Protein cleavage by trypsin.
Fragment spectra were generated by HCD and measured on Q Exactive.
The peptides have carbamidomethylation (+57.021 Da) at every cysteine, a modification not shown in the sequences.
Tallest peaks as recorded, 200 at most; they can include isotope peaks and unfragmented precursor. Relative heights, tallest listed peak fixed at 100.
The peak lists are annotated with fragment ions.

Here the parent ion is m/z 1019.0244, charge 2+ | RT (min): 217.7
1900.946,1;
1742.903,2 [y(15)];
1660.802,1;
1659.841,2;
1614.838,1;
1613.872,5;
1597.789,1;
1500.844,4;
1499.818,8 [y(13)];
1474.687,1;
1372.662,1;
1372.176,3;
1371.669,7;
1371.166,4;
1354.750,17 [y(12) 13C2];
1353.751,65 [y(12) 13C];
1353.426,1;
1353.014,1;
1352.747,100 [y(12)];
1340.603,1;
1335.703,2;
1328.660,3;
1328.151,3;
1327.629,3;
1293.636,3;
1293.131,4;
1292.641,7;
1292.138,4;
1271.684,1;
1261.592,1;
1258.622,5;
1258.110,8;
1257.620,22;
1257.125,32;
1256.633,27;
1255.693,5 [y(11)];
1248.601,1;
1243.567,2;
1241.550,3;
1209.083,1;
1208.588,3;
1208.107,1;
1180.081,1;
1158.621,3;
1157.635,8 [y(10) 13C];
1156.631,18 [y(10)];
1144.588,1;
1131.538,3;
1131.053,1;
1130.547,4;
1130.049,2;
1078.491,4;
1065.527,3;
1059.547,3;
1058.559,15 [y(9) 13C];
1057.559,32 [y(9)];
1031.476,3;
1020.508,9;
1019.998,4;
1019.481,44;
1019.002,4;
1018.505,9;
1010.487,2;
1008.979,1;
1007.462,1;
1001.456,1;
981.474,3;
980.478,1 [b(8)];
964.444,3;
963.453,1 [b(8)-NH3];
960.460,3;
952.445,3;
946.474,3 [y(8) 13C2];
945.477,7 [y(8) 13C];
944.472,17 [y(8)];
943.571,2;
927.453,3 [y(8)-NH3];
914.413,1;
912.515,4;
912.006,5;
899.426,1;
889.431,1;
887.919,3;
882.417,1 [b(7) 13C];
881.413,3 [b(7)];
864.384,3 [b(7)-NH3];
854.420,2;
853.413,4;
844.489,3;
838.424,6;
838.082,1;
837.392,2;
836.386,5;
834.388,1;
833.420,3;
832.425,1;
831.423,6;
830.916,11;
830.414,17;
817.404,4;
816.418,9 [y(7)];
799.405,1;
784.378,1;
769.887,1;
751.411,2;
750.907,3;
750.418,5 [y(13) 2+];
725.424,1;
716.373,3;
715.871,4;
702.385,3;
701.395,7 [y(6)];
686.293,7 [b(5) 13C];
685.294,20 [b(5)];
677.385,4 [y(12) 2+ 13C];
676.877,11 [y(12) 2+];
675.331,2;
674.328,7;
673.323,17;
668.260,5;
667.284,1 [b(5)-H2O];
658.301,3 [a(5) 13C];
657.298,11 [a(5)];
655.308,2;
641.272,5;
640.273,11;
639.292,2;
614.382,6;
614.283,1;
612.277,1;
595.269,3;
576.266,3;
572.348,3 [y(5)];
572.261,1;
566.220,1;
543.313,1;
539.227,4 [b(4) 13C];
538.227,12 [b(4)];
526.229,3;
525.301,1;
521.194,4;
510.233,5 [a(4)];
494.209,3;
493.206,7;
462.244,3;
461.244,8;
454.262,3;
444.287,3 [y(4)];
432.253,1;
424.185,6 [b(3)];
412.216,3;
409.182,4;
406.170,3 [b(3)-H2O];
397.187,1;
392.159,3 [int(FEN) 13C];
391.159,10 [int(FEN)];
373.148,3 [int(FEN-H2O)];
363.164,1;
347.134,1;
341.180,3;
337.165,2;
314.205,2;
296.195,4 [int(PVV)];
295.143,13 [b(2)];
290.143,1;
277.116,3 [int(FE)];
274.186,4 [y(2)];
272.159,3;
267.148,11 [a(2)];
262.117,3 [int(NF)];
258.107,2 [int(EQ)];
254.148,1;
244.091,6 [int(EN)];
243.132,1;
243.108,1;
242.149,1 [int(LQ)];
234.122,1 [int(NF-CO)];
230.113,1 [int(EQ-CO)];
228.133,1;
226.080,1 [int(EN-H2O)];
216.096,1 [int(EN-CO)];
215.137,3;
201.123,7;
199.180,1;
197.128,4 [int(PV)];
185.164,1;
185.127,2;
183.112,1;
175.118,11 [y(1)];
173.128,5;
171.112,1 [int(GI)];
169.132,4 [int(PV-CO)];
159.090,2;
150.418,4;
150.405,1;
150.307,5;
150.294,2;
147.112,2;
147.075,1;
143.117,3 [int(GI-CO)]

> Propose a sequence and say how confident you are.
FFENFPVVLQDEQGIVR
Conf.: high

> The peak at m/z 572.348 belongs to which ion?
m/z 572.348 is labelled y(5), which refers to the last 5 residues (QGIVR), charge 1+.